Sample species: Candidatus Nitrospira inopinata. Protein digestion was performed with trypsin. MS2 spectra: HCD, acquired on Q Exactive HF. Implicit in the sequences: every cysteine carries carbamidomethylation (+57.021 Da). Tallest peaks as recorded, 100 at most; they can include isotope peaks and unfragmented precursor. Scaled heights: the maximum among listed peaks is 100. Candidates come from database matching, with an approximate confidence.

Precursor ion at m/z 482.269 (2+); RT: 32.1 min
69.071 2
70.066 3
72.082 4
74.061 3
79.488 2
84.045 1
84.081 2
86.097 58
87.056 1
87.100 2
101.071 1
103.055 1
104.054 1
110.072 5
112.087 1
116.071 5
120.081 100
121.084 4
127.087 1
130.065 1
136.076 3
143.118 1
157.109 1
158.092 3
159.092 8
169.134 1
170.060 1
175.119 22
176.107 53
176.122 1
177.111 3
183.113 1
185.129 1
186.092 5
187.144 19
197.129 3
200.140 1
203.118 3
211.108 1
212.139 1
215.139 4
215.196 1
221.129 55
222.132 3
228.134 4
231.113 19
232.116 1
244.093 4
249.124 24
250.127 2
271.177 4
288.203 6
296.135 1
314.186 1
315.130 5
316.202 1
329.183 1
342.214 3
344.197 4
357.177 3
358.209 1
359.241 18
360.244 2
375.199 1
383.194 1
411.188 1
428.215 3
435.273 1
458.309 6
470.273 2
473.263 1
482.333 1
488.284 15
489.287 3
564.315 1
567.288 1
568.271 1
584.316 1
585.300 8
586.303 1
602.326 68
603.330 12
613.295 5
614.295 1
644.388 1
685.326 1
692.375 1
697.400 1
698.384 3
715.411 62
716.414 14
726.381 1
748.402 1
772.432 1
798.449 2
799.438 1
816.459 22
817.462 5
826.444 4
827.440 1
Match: FTINEALR
Confidence: confident
Runners-up: none
Modifications: none
Chemical formula: C43H70N12O13
Calculated mass: 962.5185 Da
Backbone bonds with an ion: 7 of 7
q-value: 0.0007
Source protein: Putative Iron(III) dicitrate transport protein FecA (NITINOP_1884, A0A0S4KUJ1)
Protein positions: 107-114
Observed mass: 962.523 Da
Order taken from the database: none
Identified fragments: 175.119 is y1, 288.203 is y2, 359.241 is y3, 488.284 is y4, 602.326 is y5, 715.411 is y6, 358.209 is y6^2, 816.459 is y7, 249.124 is b2, 157.109 is y1-H2O, 158.092 is y1-NH3, 271.177 is y2-NH3, 342.214 is y3-NH3, 470.273 is y4-H2O, 584.316 is y5-H2O, 585.300 is y5-NH3, 697.400 is y6-H2O, 698.384 is y6-NH3, 798.449 is y7-H2O, 799.438 is y7-NH3, 231.113 is b2-H2O, 344.197 is b3-H2O, 221.129 is a2, 473.263 is precursor-H2O^2, 185.129 is AL internal, 187.144 is TI-CO internal, 197.129 is TI-H2O internal, 200.140 is IN-CO internal, 215.139 is TI internal, 228.134 is IN internal, 244.093 is NE internal, 315.130 is NEA internal, 329.183 is TIN internal, 357.177 is INE internal, 428.215 is INEA internal, 74.061 is immonium T, 84.045 is immonium E-H2O, 86.097 is immonium L/I, 87.056 is immonium N, 112.087 is immonium R-NH3, 120.081 is immonium F, 87.100 is immonium L/I M+1, 121.084 is immonium F M+1, 176.122 is y1 M+1, 222.132 is a2 M+1, 232.116 is b2-H2O M+1, 250.127 is b2 M+1, 360.244 is y3 M+1, 489.287 is y4 M+1, 586.303 is y5-NH3 M+1, 603.330 is y5 M+1, 716.414 is y6 M+1, 817.462 is y7 M+1